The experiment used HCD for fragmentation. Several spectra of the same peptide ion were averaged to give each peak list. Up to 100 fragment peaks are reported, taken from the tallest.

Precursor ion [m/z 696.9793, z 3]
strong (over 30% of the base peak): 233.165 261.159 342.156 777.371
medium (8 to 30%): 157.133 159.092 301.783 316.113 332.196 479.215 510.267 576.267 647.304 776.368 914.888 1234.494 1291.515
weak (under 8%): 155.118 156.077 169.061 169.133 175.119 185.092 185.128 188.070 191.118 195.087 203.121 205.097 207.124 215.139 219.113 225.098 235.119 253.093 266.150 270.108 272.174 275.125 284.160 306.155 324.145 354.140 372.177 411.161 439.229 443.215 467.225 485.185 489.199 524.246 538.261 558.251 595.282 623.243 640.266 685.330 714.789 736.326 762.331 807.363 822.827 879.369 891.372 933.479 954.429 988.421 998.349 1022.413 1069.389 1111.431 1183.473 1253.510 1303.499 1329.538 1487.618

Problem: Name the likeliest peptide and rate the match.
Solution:
#1 LFAITDHGPDMEDAPHHW	near certain, 99%

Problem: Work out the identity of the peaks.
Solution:
m/z 233.165: a2
m/z 342.156: y2
m/z 261.159: b2
m/z 332.196: b3
m/z 576.267: y4
m/z 1291.515: y11
m/z 647.304: y5
m/z 159.092: W immonium
m/z 1234.494: y10
m/z 479.215: y3
m/z 157.133: internal AI-CO
m/z 316.113: internal EDA
m/z 914.888: y16²⁺
m/z 235.119: internal PH
m/z 762.331: y6
m/z 324.145: y2-H2O
m/z 1022.413: y8
m/z 354.140: internal TDH
m/z 275.125: internal HH
m/z 219.113: internal FA
m/z 191.118: internal FA-CO
m/z 372.177: internal PHH
m/z 253.093: internal DH
m/z 185.128: internal AI
m/z 822.827: y14²⁺
m/z 207.124: internal PH-CO
m/z 891.372: y7
m/z 714.789: y12²⁺
m/z 411.161: internal TDHG
m/z 195.087: internal HG
m/z 879.369: y15²⁺
m/z 988.421: y17²⁺
m/z 205.097: y1
m/z 270.108: internal GPD
m/z 558.251: y4-H2O
m/z 225.098: internal DH-CO
m/z 215.139: internal IT
m/z 467.225: internal ITDH
m/z 443.215: internal APHH
m/z 306.155: internal APH

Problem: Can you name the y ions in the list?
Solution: y1, y2, y3, y4, y5, y6, y7, y8, y10, y11, y12, y14, y15, y16 and y17.